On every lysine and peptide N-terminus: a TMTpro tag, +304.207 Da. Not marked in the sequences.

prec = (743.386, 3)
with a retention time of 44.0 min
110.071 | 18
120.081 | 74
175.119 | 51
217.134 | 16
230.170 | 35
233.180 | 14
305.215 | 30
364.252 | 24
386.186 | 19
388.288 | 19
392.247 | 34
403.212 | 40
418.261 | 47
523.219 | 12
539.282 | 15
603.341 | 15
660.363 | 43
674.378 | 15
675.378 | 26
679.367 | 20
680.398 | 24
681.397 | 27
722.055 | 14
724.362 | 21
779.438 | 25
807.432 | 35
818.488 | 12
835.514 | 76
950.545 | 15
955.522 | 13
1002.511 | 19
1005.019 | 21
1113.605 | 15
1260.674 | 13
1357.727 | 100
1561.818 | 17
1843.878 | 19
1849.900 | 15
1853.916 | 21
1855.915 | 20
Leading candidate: SM(+15.99)QGFPFYDKPMR (0.99)
Modified residues: oxidation on M2; Molecular formula: C89[13C]14H156N20[15N]4O26S2; Backbone bonds with an ion: 11 of 12; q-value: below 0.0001; Source protein: U1 small nuclear ribonucleoprotein A (SNRPA, P09012); Species: Homo sapiens; Observed mass: 2227.136 Da
Assigned peaks: imm. F = 120.081 | y_1 = 175.119 | intact tag = 305.215 | a_1 = 364.252 | y_3-NH3 = 386.186 | b_1 = 392.247 | y_3 = 403.212 | y_4++ = 418.261 | PFYD internal = 523.219 | b_2 = 539.282 | b_3-CH4SO = 603.341 | b_4-CH4SO = 660.363 | y_8++ = 679.367 | p-CH4SO+++ = 722.055 | b_4 = 724.362 | b_5-CH4SO = 807.432 | y_4-NH3 = 818.488 | y_4 = 835.514 | y_5 = 950.545 | PFYDK internal = 955.522 | y_6 = 1113.605 | y_7 = 1260.674 | y_8 = 1357.727 | y_10 = 1561.818

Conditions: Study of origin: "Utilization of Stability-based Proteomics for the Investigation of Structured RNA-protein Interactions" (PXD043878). Sample origin: Homo sapiens. Sample conditions: strain: LNCaP; material: nuclear lysate. The protein sample was treated with trypsin for digestion. Instrument and fragmentation method: Orbitrap Exploris 480, HCD.